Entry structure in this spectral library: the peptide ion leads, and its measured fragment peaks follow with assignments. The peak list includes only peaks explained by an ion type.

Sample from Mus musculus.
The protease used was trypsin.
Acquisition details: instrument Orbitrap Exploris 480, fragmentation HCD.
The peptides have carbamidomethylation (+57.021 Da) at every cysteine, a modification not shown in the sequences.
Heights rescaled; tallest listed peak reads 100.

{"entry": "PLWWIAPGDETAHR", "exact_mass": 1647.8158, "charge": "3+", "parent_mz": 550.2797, "data": [[110.071, 18.2, "immonium H"], [159.092, 50.9, "immonium W"], [175.119, 32.8, "y1"], [183.150, 44.7, "a2"], [211.145, 20.8, "b2"], [272.177, 51.2, "int. LW-CO"], [300.170, 14.0, "int. LW"], [373.165, 18.1, "int. WW"], [397.224, 27.8, "b3"], [441.708, 77.2, "y8 2+"], [477.225, 15.2, "y9 2+"], [484.267, 17.1, "y4"], [583.306, 33.7, "b4"], [613.304, 13.7, "y5"], [696.390, 15.6, "b5"], [728.336, 16.9, "y6"], [785.359, 33.0, "y7"], [882.405, 100.0, "y8"], [953.456, 24.4, "y9"]]}
Chance of being right: 99%